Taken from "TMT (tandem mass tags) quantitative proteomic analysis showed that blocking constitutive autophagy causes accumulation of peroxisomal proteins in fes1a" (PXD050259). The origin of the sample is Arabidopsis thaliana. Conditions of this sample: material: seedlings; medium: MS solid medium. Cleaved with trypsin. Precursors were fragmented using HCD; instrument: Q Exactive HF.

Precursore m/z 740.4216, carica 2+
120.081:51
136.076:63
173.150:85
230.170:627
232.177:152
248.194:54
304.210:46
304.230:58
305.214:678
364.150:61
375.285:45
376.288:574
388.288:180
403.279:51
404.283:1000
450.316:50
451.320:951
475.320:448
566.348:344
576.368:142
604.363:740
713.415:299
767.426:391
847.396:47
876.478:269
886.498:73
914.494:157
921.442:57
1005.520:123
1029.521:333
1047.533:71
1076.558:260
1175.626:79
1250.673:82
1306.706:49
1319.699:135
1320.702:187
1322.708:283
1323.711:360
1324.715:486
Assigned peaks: 451.320 is y1 | 566.348 is y2 | 713.415 is y3 | 876.478 is y4 | 1005.520 is y5 | 1076.558 is y6 | 404.283 is b1 | 475.320 is b2 | 604.363 is b3 | 767.426 is b4 | 914.494 is b5 | 1029.521 is b6 | 376.288 is a1 | 576.368 is a3 | 886.498 is a5 | 364.150 is int. AEY | 120.081 is imm(F) | 136.076 is imm(Y) | 305.214 is cleaved tag
Candidate sequences:
* [TMTpro]-VAEYFDK[TMTpro] (0.99)
Chemical formula: C57[13C]14H108N10[15N]4O19 | Monoisotopic mass: 1478.8266 Da | Matched intensity: 69% | Bonds covered: 6 of 6 | Precursor neutral mass: 1478.829 Da | Order not shown by the fragments: none